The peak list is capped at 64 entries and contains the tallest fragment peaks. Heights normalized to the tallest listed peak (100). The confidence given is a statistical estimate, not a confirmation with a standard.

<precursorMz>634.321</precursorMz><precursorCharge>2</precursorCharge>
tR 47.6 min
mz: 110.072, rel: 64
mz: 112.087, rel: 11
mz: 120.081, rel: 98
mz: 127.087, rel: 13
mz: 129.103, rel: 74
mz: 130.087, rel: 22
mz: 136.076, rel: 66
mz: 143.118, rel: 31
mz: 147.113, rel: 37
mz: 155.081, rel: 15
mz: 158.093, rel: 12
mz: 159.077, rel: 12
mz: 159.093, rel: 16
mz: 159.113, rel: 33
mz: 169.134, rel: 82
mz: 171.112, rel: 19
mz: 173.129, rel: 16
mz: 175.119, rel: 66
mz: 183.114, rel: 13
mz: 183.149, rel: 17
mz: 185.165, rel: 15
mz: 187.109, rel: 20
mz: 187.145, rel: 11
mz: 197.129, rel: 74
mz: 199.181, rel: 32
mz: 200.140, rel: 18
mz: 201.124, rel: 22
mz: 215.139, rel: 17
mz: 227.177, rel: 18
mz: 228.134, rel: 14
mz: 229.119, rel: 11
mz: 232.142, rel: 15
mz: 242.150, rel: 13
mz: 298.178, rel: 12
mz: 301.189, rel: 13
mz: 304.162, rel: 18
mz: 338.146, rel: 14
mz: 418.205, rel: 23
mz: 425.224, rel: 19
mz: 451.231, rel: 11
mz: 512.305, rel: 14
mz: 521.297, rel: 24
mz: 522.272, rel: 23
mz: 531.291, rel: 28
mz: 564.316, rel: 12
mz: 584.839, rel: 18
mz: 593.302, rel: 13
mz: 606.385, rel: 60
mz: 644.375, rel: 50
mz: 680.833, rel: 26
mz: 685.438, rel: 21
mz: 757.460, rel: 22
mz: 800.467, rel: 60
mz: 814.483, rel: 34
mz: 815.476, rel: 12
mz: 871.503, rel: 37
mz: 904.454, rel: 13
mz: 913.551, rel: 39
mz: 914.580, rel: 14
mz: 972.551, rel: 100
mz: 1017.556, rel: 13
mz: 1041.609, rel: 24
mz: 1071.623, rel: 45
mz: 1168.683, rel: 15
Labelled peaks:
- y1, 175.12
- y2, 304.16
- y3, 451.23
- y4, 522.27
- y5, 593.30
- b2, 187.11
- y1-NH3, 158.09
- y8-CH4SO, 904.45
- a2, 159.11
- imm R-NH3, 112.09
- imm F, 120.08
Candidate peptides:
  SVLEM(ox)VAAFER [99%]
Mods: oxidation on M5; Monoisotopic mass: 1266.6278 Da; Bonds covered: 6 of 10; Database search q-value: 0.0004; Order taken from the database: S1-V2, L3-V6
Apparently also in the isolation window: VPVTNILLGEGR/2 at m/z 634.37, with b2 197.13, y2 232.14, y4 418.21, y5 531.29, y6 644.38, y7 757.46, y8 871.50, y9 972.55, y10 1071.62

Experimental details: The peptides result from digestion with trypsin. MS2 fragmentation method: HCD.